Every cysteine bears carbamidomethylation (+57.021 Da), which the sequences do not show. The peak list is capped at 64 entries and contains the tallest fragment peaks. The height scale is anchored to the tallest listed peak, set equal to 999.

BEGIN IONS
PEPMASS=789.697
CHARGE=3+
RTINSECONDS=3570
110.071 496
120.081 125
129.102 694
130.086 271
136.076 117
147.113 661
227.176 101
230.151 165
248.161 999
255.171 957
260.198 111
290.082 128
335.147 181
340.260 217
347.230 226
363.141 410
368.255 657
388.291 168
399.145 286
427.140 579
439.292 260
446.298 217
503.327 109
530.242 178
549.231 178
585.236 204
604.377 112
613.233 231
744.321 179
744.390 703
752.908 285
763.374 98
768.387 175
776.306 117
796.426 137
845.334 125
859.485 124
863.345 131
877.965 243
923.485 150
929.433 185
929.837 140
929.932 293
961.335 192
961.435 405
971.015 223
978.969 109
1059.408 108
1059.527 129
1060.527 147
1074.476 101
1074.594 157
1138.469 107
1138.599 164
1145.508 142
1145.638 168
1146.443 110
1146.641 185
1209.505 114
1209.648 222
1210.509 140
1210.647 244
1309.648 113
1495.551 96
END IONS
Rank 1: [+43.0058]-N[+0.9840]MHWYSPPERTESFDVVTK
Estimated confidence: fairly high
Modifications: carbamylation on the N-terminus and deamidation on N1
Elemental formula: C105H151N27O34S
Calculated monoisotopic mass: 2366.0637 Da
Source protein: Claudin domain-containing protein 1 (CLDND1, Q9NY35)
Protein positions: 87-105
Taxon: Homo sapiens
Neutral mass: 2366.069 Da
Labelled peaks: 147.113 (y1 +K); 248.161 (y2 +T); 347.230 (y3 +V); 446.298 (y4 +V); 290.082 (b2 +[+43.0058]-N[+0.9840]M); 427.140 (b3 +H); 129.102 (y1-H2O); 130.086 (y1-NH3); 230.151 (y2-H2O); 399.145 (a3); 110.071 (imm. H); 120.081 (imm. F); 136.076 (imm. Y)

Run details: The analysed material came from Homo sapiens. Sample details: clinical group: histologically normal; time: adult; material: frontal cortex; extract: basic reversed-phase peptide fractionation; method: basic reversed-phase fractionation, LTQ Orbitrap Elite; fraction: 16. Cleavage enzyme: trypsin. Fragmentation by HCD.